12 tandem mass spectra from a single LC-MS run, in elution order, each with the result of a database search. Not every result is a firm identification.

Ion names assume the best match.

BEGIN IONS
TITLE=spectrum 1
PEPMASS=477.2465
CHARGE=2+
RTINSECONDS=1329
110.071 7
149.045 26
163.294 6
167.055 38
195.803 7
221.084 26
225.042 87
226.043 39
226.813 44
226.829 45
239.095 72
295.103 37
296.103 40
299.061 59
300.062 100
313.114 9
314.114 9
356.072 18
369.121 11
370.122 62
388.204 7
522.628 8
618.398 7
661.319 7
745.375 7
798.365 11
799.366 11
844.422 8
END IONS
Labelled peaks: none
Hits: unassigned

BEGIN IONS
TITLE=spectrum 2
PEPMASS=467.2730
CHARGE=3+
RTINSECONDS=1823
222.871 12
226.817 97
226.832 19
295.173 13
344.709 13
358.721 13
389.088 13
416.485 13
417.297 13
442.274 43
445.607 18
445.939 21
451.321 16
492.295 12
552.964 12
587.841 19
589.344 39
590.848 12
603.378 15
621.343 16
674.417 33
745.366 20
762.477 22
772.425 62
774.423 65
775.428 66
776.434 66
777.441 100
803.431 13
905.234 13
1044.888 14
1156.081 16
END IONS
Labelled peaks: none
Hits: unidentified

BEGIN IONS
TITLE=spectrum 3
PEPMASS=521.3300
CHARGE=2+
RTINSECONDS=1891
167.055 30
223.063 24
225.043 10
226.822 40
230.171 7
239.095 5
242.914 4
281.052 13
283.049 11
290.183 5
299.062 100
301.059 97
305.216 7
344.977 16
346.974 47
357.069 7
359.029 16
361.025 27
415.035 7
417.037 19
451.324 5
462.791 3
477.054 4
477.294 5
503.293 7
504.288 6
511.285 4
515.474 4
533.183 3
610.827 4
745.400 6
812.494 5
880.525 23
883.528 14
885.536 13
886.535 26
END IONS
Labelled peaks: none
Hits: no peptide assigned

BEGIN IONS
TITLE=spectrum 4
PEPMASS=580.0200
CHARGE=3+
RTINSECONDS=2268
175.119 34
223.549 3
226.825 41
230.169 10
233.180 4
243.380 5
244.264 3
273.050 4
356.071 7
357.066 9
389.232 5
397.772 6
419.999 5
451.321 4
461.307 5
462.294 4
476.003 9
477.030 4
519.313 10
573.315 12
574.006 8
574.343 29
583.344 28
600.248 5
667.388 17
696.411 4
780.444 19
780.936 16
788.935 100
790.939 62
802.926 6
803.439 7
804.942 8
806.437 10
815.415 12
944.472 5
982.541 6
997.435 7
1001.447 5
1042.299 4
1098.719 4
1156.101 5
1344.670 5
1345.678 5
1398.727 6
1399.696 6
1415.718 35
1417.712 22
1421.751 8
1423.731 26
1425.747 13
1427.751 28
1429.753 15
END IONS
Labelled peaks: none
Hits: not identified

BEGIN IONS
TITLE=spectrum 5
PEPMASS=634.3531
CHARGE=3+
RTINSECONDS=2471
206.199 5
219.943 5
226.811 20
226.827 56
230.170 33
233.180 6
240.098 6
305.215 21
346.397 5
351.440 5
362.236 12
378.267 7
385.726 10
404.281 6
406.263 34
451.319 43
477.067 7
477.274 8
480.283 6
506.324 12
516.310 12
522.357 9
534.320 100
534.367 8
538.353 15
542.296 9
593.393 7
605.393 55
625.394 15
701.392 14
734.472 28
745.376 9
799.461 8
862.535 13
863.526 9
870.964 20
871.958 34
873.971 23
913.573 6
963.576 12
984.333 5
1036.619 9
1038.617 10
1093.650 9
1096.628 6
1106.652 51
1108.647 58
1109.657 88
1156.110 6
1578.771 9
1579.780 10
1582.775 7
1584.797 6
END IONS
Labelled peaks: none
Hits: none found

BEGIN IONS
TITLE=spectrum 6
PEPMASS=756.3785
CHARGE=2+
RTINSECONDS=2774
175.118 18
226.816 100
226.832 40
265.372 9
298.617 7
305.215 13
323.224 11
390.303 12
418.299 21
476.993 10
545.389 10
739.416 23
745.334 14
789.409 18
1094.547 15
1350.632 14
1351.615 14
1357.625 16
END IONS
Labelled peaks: none
Hits: not identified

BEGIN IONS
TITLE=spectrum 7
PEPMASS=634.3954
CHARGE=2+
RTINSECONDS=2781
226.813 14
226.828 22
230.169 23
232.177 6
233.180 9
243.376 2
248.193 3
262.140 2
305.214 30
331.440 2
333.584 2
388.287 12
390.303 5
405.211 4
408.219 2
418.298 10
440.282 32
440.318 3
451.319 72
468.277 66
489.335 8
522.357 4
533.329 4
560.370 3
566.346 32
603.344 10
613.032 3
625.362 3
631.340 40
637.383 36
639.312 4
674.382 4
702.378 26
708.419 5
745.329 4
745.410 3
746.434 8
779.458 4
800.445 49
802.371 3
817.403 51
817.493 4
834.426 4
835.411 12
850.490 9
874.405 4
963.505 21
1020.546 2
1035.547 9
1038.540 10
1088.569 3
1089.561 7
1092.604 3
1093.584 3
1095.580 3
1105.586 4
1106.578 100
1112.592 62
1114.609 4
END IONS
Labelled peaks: 451.319 [y1], 305.214 [intact tag], 418.298 [b1], 850.490 [y6], 489.335 [b2], 746.434 [b5], 708.419 [y4], 390.303 [a1], 522.357 [y2], 779.458 [y5], 560.370 [b3]
Hits:
#1 (tmtpro)-LAAGEAK(tmtpro): leaning

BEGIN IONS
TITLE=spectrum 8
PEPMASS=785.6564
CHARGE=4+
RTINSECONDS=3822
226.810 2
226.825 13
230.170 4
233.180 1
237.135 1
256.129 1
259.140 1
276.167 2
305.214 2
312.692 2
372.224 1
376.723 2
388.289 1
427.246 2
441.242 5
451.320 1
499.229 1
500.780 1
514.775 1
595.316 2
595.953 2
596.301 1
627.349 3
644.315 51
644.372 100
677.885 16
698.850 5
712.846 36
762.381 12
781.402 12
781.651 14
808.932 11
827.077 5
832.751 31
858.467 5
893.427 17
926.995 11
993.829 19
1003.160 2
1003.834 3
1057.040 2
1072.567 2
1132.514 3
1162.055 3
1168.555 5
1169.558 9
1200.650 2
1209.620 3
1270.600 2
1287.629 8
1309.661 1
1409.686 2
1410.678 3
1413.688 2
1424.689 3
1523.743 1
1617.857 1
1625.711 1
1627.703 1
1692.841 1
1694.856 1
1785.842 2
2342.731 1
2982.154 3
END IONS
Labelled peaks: 644.372 [y6], 644.315 [b8(2+)], 712.846 [b9(2+)], 832.751 [b15(3+)], 893.427 [b12(2+)], 677.885 [y9(2+)], 781.651 [p-NH3(4+) 13C], 762.381 [b10(2+)], 781.402 [p-NH3(4+)], 808.932 [y11(2+)], 926.995 [y13(2+)], 1287.629 [b8], 858.467 [y12(2+)], 441.242 [b4(2+)], 627.349 [y6-NH3], 1424.689 [b9], 1270.600 [b8-NH3], 305.214 [intact tag], 312.692 [b2(2+)], 276.167 [y2], 595.953 [b12(3+)], 376.723 [b3(2+)], 1785.842 [b12], 514.775 [b5(2+)], 237.135 [int(HV)], 259.140 [y2-NH3], 1523.743 [b10], 256.129 [int(PAS)], 372.224 [y3-NH3], 499.229 [int(DHVF)]
Hits:
#1 (tmtpro)-YRQEFSGDHVFDYK(tmtpro)DPASLTR: confident

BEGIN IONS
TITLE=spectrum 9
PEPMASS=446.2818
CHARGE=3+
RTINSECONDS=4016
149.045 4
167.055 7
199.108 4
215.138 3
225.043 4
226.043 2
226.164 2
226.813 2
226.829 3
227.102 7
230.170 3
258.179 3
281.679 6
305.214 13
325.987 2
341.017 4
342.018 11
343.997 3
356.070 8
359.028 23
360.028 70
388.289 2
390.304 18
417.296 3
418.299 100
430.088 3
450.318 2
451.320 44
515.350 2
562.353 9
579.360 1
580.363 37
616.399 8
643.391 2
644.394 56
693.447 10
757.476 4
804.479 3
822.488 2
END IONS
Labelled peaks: none
Hits: unknown

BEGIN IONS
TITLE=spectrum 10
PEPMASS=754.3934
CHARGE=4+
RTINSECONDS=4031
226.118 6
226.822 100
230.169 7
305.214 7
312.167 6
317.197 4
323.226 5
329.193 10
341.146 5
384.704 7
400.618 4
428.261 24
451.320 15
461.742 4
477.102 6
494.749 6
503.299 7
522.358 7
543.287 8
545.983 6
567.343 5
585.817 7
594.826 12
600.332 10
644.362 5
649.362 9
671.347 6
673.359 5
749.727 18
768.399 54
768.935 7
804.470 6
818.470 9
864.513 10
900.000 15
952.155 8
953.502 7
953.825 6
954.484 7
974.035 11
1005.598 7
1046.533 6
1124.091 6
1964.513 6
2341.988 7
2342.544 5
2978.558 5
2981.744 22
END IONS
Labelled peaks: 768.399 [y7], 428.261 [y4], 749.727 [b13(3+)], 900.000 [b10(2+)], 329.193 [y3], 600.332 [b10(3+)], 649.362 [b11(3+)], 818.470 [b9(2+)], 543.287 [y5], 768.935 [b8(2+)], 384.704 [y7(2+)], 305.214 [intact tag], 545.983 [b9(3+)], 312.167 [y3-NH3], 1124.091 [b13(2+)], 671.347 [y6], 341.146 [int(DPQ)]
Hits:
#1 (tmtpro)-K(tmtpro)PTDRDSQVYFWDPQDVPGR: fairly confident

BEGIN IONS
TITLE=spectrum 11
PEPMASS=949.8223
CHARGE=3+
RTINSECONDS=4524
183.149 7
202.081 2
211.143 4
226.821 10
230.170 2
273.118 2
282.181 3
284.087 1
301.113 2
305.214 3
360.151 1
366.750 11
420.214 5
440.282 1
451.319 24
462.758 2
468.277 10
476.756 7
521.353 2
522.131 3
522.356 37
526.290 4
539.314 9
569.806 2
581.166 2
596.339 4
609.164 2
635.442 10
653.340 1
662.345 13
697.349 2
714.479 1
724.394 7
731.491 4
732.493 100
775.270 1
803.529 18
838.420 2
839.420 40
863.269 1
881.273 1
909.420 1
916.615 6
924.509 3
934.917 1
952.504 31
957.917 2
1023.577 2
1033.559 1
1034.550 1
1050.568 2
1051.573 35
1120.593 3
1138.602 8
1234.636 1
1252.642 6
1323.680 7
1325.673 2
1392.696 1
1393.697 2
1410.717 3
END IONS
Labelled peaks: none
Hits: unknown

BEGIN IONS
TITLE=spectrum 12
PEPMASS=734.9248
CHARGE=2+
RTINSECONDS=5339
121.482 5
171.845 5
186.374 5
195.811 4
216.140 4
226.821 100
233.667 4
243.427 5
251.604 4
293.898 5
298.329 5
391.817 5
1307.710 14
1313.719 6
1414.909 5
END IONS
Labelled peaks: none
Hits: unknown

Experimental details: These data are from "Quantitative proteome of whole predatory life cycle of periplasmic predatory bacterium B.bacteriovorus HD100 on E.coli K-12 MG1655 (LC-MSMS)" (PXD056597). Source species: Bdellovibrio bacteriovorus HD100. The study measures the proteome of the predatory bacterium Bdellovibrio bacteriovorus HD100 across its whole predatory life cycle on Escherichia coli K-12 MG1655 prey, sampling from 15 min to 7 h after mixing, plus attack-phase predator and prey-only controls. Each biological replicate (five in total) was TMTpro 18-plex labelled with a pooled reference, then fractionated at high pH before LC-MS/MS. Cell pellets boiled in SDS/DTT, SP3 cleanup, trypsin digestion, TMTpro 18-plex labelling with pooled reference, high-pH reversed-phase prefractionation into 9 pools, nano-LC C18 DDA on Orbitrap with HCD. Sample details: strain: HD100 and K-12 MG1655; material: cell pellet; genotype: wild type; medium: Ca/HEPES buffer. The peptides result from digestion with trypsin. Spectra were acquired on Orbitrap Fusion Lumos.